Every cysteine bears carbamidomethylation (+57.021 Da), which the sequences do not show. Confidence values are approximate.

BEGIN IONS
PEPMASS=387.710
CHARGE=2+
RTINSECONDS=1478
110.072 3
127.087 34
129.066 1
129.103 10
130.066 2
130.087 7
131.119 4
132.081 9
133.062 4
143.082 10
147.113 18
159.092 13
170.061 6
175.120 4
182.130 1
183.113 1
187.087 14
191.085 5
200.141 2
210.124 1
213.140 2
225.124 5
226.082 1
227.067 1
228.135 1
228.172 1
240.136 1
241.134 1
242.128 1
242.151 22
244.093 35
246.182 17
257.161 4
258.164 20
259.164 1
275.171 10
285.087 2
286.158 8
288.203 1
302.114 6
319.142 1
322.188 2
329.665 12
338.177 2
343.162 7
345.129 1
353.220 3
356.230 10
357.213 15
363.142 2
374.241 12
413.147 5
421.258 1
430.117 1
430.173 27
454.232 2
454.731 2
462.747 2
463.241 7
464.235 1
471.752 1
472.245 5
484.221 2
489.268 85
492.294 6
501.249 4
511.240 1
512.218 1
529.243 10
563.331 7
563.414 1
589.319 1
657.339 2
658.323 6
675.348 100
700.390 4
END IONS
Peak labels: y1 +K 147.11, y2 +V 246.18, y3 +Q 374.24, y4 +D 489.27, y5 +W 675.35, y5^2+ 338.18, b2 +VW 286.16, b4 +DQ 529.24, y1-18 129.10, y1-17 130.09, y2-18 228.17, y3-18 356.23, y3-17 357.21, y4-17 472.25, y5-18 657.34, y5-17 658.32, y5-17^2+ 329.67, b4-17 512.22, a2 258.16, a4 501.25, internal-QV-28 200.14, internal-QV 228.14, internal-DQ 244.09, internal-WD 302.11, internal-DQV 343.16, internal-WDQ 430.17, Imm-W 159.09
Top candidate: VWDQVK
Confidence: 0.99
Modifications: none
Matched intensity: 68%
Taxon: Homo sapiens
Neutral mass: 773.405 Da
Order not shown by the fragments: none

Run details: Biological source: Homo sapiens. Proteins were cut into peptides with trypsin. Acquired with HCD fragmentation.